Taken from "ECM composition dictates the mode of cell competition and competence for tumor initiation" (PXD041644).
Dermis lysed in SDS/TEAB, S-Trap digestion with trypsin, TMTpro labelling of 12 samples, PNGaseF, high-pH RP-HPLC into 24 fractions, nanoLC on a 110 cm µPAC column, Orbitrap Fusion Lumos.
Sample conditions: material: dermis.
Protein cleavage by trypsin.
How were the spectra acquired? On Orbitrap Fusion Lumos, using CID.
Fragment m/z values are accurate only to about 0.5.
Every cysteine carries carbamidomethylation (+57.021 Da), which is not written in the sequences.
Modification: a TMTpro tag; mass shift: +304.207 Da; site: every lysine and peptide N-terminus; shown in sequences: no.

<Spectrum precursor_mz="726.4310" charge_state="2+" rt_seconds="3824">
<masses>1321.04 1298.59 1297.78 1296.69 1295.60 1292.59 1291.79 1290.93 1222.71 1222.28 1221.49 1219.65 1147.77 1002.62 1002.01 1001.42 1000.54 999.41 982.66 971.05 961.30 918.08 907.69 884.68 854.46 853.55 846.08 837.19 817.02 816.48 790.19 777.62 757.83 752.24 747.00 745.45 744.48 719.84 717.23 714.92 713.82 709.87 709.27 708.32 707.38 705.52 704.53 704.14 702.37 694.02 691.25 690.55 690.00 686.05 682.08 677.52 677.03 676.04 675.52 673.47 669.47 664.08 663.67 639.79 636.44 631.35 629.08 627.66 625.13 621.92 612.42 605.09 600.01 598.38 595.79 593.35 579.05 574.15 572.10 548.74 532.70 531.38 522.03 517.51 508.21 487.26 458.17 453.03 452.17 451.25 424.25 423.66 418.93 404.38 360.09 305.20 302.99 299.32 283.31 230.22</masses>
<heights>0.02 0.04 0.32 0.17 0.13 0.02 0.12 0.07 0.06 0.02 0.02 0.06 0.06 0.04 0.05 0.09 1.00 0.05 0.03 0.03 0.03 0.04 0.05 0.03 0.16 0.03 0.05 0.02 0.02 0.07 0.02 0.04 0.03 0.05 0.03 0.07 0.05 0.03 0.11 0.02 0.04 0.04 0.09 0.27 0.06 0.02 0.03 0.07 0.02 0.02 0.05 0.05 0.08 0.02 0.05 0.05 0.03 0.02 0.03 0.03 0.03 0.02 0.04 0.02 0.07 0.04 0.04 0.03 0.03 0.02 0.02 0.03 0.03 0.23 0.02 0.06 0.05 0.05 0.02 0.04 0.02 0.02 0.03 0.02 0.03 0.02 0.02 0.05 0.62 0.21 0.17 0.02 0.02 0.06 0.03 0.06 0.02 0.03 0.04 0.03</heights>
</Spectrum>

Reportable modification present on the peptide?
Negative.

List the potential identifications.
FPSAFFK, fairly high

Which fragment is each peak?
424.25 a1; 451.25 y1; 452.17 b1; 453.03 b1 13C; 531.38 b2-H2O; 598.38 y2; 636.44 b3; 707.38 b4; 717.23 precursor-H2O^2; 745.45 y3; 816.48 y4; 854.46 b5; 1000.54 y6; 1001.42 y6 13C

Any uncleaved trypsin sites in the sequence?
None were missed.